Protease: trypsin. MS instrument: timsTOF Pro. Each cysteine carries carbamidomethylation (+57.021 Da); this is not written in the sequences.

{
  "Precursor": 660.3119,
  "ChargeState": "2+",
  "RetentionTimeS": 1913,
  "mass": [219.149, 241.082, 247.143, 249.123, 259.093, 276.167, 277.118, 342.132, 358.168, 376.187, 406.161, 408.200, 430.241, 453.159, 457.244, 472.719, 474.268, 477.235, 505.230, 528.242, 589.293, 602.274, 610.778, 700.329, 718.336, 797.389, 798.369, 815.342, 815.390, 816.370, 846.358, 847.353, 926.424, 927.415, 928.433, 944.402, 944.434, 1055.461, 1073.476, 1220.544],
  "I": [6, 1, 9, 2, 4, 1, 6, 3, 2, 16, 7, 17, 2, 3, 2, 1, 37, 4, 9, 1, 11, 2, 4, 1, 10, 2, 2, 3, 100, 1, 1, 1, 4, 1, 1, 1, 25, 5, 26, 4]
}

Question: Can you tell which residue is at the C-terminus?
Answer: Arginine, symbol R.

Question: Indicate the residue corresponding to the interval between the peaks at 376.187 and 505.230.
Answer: The match is glutamate (E): gap 129.043, residue mass 129.043.

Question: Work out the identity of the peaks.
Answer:
276.167	y2
474.268	y4
589.293	y5
718.336	y6
815.390	y7
408.200	y7 2+
944.434	y8
472.719	y8 2+
1073.476	y9
1220.544	y10
610.778	y10 2+
247.143	b2
376.187	b3
505.230	b4
846.358	b7
457.244	y4-NH3
700.329	y6-H2O
797.389	y7-H2O
798.369	y7-NH3
926.424	y8-H2O
927.415	y8-NH3
1055.461	y9-H2O
528.242	y9-H2O 2+
219.149	a2
477.235	a4
241.082	internal EE-H2O
249.123	internal FE-CO
259.093	internal EE
277.118	internal FE
342.132	internal PED
406.161	internal FEE

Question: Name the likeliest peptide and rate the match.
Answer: VFEEPEDPTTR
Probability correct: 99%

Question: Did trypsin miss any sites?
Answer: Zero.

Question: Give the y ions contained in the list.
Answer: y2, y4, y5, y6, y7, y8, y9 and y10.